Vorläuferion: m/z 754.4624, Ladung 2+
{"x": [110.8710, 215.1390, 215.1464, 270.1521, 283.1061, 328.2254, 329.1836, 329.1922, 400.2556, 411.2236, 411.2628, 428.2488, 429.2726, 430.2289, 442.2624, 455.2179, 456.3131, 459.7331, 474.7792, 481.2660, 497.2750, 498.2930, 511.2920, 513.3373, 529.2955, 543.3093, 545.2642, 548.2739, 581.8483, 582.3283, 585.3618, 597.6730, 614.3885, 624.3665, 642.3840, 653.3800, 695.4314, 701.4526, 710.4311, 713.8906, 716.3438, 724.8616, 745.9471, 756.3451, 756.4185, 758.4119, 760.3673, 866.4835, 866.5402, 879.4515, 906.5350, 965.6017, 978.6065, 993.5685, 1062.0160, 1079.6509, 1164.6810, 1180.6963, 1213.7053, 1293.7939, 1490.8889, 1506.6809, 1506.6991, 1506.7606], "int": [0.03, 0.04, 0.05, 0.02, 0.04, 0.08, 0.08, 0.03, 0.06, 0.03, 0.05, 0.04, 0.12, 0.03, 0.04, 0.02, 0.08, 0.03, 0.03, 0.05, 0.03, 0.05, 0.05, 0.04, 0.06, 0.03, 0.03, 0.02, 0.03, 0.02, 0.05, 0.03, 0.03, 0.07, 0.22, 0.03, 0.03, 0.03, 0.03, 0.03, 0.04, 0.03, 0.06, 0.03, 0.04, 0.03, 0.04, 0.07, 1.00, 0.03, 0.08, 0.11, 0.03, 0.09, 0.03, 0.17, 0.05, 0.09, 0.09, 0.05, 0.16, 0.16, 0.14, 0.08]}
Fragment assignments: y_4 at 456.3131, y_5 +E at 585.3618, y_8 +PAL at 866.5402, y_9 +V at 965.6017, y_10 +N at 1079.6509, y_11 +T at 1180.6963, y_12 +I at 1293.7939, b_2 +TL at 215.1390, b_3 +I at 328.2254, b_4 +T at 429.2726, b_5 +N at 543.3093, b_6 +V at 642.3840, y_11-H2O 2+ at 581.8483, y_11-NH3 2+ at 582.3283, y_13-NH3 2+ at 695.4314, b_4-H2O at 411.2628, b_6-H2O at 624.3665, b_9-NH3 at 906.5350, a_6 at 614.3885, precursor-NH3 2+ at 745.9471, ITN internal at 329.1836, PALE internal at 411.2236, ITNV internal at 428.2488
Putative IDs:
  TLITNVPALEPVLK, 99%
Modified residues: none
Chemical formula: C70H122N16O20
Backbone bonds with an ion: 7 of 13
Order taken from the database: T1-L2, P7-L9, P11-K14

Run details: Peptides were produced with trypsin as the protease. The instrument used was timsTOF Pro.